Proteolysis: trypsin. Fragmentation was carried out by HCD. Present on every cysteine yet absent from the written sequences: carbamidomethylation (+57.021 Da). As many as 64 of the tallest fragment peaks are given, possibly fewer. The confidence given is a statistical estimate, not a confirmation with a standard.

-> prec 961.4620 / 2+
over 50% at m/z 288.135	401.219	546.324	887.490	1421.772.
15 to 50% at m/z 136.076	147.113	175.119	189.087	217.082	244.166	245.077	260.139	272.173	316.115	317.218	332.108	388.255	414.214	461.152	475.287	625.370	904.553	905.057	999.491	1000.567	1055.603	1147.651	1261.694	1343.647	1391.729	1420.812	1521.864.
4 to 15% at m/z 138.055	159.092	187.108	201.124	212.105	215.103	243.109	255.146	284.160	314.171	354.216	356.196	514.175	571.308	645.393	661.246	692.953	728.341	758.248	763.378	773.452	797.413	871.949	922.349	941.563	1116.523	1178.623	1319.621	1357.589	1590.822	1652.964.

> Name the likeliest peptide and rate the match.
SEDEAENFINQVASAGLK, 99%

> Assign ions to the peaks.
147.113: y1; 189.087: a2; 217.082: b2; 316.115: DEA internal; 317.218: y3; 332.108: b3; 356.196: INQ internal; 388.255: y4; 461.152: b4; 475.287: y5; 514.175: b5-18; 546.324: y6; 645.393: y7; 758.248: b7-17; 773.452: y8; 887.490: y9; 922.349: b8; 1147.651: y11; 1261.694: y12; 1590.822: y15

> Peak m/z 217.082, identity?
m/z 217.082 = b2; the first 2 residues (SE), charge 1+.

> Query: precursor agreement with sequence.
The expected m/z is 961.4605, making the error +1.5 ppm.

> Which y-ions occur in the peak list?
y1, y3, y4, y5, y6, y7, y8, y9, y11, y12 and y15.